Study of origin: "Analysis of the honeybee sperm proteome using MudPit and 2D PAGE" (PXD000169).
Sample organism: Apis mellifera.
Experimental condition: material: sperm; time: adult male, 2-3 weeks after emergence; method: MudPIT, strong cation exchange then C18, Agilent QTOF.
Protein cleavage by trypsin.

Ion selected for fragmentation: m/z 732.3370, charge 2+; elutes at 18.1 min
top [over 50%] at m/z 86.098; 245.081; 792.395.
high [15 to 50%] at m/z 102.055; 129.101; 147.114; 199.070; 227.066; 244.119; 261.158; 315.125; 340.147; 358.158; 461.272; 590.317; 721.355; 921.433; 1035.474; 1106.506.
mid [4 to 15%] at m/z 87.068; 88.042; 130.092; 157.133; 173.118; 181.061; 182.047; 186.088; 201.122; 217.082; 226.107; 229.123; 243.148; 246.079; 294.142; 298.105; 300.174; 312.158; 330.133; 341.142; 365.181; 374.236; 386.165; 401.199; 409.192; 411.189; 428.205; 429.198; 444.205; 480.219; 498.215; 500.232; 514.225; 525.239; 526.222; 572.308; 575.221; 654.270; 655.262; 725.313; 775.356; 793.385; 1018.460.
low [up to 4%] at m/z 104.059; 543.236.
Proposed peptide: EDLANEAMESLNK, 99%
Modifications: none
Formula: C59H98N16O25S
Share of listed intensity explained: 80%
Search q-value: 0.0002
From protein: MICOS complex subunit MIC60 (408548, A0A7M7LQI1)
Observed mass: 1462.659 Da
Residues the ladder does not order: E1-D2
Ion assignments: 86.098 (immonium L/I), 88.042 (immonium D), 102.055 (a1), 129.101 (y1-18), 147.114 (y1), 186.088 (internal AN), 201.122 (internal SL), 217.082 (a2), 227.066 (b2-18), 243.148 (y2-18), 245.081 (b2), 246.079 (b2 iso1), 261.158 (y2), 315.125 (internal ANE), 340.147 (b3-18), 358.158 (b3), 374.236 (y3), 386.165 (internal ANEA), 401.199 (a4), 411.189 (b4-18), 429.198 (b4), 444.205 (internal ESLN), 461.272 (y4), 525.239 (b5-18), 526.222 (b5-17), 543.236 (b5), 572.308 (y5-18), 590.317 (y5), 654.270 (b6-18), 655.262 (b6-17), 721.355 (y6), 725.313 (b7-18), 775.356 (y7-17), 792.395 (y7), 793.385 (y7 iso1), 921.433 (y8), 1018.460 (y9-17), 1035.474 (y9), 1106.506 (y10)